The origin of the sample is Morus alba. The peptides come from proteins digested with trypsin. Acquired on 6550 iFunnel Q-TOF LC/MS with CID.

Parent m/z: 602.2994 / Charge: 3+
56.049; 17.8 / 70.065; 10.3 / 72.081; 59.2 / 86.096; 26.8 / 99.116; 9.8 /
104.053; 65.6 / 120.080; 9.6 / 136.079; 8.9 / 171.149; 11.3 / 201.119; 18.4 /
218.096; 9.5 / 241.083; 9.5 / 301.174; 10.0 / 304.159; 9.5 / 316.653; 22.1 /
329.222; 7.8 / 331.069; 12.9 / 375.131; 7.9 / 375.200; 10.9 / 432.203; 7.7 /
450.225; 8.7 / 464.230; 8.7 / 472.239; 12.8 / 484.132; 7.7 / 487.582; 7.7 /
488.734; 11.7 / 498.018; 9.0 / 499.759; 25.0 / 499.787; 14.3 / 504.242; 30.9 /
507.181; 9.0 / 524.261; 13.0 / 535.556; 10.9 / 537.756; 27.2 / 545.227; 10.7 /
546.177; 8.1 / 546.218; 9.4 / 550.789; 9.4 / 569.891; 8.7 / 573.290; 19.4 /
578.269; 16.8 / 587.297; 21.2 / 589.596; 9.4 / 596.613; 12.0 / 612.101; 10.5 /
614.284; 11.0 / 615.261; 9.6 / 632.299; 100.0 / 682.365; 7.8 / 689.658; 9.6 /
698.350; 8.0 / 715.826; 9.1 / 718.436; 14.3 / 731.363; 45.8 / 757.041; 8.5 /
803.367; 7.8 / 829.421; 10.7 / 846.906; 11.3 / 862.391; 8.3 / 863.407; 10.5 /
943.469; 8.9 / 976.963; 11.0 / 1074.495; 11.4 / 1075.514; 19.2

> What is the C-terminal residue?
R, that is, arginine.

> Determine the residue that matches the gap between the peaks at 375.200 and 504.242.
Observed difference: 129.042. Matching residue: glutamate (E). Residue mass: 129.043.

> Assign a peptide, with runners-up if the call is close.
LSKEEIENMVQEAER
Estimated probability: 0.99

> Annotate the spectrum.
72.081 (immonium V), 86.096 (immonium L/I), 104.053 (immonium M), 304.159 (y2+), 316.653 (y5++), 329.222 (b3+), 375.131 (int(ENM)), 375.200 (y3+), 472.239 (b8++), 488.734 (y8++), 504.242 (y4+), 537.756 (b9++), 587.297 (b5+), 596.613 (parent-NH3+++), 614.284 (y5-H2O+), 615.261 (y5-NH3+), 632.299 (y5+), 682.365 (b6-H2O+), 731.363 (y6+), 829.421 (b7+), 943.469 (b8+), 1074.495 (b9+)

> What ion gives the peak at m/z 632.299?
m/z 632.299, ion y5+, the last 5 residues (QEAER), charge 1+.

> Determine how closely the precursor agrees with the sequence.
m/z calculated: 602.2964. Resulting error: +5.0 ppm.

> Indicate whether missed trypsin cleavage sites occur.
Yes: after K3 (1 in all).